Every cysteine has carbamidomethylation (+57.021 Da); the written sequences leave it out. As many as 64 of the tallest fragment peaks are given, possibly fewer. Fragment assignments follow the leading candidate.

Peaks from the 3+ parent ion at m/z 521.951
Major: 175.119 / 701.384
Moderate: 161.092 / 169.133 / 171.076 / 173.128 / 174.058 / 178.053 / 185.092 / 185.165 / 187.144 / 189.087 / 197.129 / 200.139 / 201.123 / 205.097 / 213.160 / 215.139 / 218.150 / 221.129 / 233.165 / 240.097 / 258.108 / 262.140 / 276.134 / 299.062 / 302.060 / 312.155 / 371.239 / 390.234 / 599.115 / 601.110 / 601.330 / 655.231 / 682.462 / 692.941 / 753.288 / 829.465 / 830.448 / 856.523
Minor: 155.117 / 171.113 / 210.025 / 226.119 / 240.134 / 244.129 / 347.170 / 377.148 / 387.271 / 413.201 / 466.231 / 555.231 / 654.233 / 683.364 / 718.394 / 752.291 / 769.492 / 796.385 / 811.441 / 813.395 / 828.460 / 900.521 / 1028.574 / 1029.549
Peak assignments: y7 (701.384), a2 (161.092), internal FGA (276.134), b2 (189.087), y4 (390.234), b2-H2O (171.076), y2 (218.150), internal PVD (312.155), y2-NH3 (201.123), b3-H2O (258.108), y2-H2O (200.139), y11 (1028.574), y9 (900.521), y5-H2O++ (244.129), y7-H2O (683.364), internal PVDT (413.201), internal FGAA (347.170)
Sequence: TSSIFGAAKPVDTAAK (highly likely)
Modifications: none; Formula: C69H114N18O23; Monoisotopic mass: 1562.8304 Da; Share of listed intensity explained: 31%; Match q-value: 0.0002; Order not shown by the fragments: T1-S2, S3-F5, G6-A7, A8-K9, P10-D12, T13-A14, A15-K16

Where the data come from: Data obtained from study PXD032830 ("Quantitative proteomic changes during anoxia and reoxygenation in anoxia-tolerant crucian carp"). Sample details: organism: Carassius carassius. Protease used: trypsin. Recorded on Q Exactive.